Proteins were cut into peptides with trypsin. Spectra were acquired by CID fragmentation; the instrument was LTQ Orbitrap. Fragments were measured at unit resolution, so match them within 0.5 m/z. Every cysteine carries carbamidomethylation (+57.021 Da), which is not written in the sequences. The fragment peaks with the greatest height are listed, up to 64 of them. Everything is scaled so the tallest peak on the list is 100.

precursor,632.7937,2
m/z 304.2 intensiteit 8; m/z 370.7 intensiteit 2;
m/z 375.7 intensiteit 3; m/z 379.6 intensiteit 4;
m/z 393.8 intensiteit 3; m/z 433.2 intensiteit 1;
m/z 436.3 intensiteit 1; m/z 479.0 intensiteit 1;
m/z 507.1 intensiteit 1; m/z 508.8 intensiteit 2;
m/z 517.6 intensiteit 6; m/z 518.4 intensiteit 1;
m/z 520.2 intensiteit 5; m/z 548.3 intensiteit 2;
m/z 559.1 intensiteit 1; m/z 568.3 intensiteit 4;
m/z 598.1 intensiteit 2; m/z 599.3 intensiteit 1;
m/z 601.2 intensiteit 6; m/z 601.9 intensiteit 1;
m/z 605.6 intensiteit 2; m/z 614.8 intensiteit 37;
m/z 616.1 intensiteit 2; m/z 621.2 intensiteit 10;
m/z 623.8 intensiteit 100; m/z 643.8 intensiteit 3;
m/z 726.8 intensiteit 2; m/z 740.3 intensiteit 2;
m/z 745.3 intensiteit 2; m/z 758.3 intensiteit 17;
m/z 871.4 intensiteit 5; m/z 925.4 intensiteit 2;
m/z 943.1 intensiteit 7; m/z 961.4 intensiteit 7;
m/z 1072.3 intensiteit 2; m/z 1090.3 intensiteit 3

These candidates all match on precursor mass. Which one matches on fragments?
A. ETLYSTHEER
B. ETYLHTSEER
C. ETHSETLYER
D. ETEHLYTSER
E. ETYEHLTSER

The answer is B.

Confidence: 0.99
Peaks accounted for: 304.2 = y2, 520.2 = y4, 621.2 = y5, 758.3 = y6, 379.6 = y6^2+, 871.4 = y7, 517.6 = y8^2+, 568.3 = y9^2+, 745.3 = b6, 961.4 = b8, 1090.3 = b9, 740.3 = y6-H2O, 1072.3 = b9-H2O, 623.8 = prec-H2O^2+